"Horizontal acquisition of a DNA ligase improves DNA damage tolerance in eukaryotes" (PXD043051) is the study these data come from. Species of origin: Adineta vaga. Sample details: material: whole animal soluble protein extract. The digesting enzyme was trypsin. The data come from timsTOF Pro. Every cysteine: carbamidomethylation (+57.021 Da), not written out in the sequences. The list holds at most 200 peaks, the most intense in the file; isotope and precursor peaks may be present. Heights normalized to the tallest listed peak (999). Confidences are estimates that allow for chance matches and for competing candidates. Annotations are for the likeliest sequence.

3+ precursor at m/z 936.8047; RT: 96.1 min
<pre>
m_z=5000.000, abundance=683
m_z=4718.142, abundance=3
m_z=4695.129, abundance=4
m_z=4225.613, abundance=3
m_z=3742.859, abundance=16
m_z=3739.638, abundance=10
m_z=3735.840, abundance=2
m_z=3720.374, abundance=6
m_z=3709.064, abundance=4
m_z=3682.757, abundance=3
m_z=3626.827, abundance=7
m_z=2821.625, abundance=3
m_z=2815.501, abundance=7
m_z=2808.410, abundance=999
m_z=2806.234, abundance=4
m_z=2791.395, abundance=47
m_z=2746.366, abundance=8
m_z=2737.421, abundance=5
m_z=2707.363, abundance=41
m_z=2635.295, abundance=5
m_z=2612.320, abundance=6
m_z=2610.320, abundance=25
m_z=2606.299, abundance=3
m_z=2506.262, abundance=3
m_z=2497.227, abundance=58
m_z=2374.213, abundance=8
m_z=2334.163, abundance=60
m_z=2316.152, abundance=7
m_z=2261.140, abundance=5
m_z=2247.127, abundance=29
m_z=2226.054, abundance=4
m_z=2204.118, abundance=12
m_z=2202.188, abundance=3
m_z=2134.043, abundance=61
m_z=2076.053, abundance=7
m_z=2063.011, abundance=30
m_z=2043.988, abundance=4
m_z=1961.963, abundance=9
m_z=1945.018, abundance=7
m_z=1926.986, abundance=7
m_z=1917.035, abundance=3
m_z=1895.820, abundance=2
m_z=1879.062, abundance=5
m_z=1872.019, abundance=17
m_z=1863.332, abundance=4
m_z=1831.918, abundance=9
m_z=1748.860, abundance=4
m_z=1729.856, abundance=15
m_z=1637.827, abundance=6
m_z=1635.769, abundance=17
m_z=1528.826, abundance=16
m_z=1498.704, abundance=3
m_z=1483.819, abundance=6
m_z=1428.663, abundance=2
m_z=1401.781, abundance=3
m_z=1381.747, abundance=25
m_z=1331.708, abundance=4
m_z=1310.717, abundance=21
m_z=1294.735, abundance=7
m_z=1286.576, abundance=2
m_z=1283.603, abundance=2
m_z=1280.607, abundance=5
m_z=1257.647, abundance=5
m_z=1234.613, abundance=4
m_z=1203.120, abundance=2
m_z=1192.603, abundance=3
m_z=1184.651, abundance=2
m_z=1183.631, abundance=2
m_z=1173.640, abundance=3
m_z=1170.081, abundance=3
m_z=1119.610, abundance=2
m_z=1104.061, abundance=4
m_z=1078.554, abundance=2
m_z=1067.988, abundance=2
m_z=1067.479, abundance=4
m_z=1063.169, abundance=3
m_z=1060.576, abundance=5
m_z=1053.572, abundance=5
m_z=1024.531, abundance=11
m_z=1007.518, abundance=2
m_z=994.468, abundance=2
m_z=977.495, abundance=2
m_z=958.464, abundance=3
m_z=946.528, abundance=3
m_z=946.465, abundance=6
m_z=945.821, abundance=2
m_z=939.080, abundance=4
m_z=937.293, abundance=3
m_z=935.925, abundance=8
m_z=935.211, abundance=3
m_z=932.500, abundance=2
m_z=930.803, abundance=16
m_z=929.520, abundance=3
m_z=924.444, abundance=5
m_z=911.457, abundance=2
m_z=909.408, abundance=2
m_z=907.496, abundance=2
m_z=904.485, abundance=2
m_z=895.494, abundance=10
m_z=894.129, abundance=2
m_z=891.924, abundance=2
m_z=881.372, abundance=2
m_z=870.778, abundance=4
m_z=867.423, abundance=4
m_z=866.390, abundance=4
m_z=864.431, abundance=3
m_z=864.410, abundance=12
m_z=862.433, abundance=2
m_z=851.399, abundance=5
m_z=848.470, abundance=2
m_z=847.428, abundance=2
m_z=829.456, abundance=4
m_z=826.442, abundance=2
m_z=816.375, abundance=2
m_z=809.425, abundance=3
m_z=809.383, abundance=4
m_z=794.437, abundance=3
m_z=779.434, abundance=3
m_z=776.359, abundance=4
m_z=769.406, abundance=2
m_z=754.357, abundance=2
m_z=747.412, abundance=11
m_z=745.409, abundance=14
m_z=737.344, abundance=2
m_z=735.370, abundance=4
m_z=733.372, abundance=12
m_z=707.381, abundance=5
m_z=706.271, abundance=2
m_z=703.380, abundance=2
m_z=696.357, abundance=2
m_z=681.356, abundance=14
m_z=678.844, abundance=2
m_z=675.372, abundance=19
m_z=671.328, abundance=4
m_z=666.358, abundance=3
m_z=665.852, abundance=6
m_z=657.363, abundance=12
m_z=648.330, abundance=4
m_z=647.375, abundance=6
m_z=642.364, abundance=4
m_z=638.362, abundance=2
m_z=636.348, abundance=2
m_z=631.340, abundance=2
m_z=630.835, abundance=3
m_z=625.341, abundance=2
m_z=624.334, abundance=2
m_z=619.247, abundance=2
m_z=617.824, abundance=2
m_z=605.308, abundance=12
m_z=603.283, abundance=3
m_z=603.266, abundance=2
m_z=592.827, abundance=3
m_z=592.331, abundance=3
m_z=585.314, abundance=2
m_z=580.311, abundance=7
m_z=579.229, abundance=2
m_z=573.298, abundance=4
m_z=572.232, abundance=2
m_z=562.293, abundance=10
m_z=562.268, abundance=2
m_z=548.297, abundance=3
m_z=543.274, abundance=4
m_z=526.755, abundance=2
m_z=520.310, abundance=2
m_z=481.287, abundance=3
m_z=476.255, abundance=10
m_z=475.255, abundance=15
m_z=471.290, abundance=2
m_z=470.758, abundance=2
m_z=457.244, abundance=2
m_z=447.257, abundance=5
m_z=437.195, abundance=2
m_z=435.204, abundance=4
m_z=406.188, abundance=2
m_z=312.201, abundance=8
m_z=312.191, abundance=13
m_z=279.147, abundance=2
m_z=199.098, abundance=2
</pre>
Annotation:
435.204  y3 +MER
605.308  y5 +GL
733.372  y6 +Q
864.410  y7 +M
977.495  y8 +I
1078.554  y9 +T
1280.607  y11 +SD
1498.704  y13 +AF
1635.769  y14 +H
1748.860  y15 +I
1961.963  y17 +VN
2063.011  y18 +T
2134.043  y19 +A
2247.127  y20 +L
2334.163  y21 +S
2497.227  y22 +Y
2610.320  y23 +L
870.778  y23+++
2707.363  y24 +P
312.191  b3 +TPL
475.255  b4 +Y
562.293  b5 +S
675.372  b6 +L
946.528  b9 +ATV
1060.576  b10 +N
1173.640  b11 +I
1310.717  b12 +H
1381.747  b13 +A
1528.826  b14 +F
1831.918  b17 +SDT
1945.018  b18 +I
2076.053  b19 +M
2204.118  b20 +Q
2261.140  b21 +G
2374.213  b22 +L
809.383  y14-H2O++
2316.152  y21-H2O
457.244  b4-H2O
657.363  b6-H2O
829.456  b8-H2O
1926.986  b18-H2O
647.375  a6
930.803  p-H2O+++
2808.410  p
476.255  b4 isotope
Shortlist: {"TPLYSLATVNIHAFSDTIMQGLMER": "99%"}
Mods: none | Chemical formula: C124H198N32O38S2 | Mass error: -2.3 ppm | Matched intensity: 57% | Bond coverage: 21 of 24 | Stretches of unproven order: S15-D16, M23-R25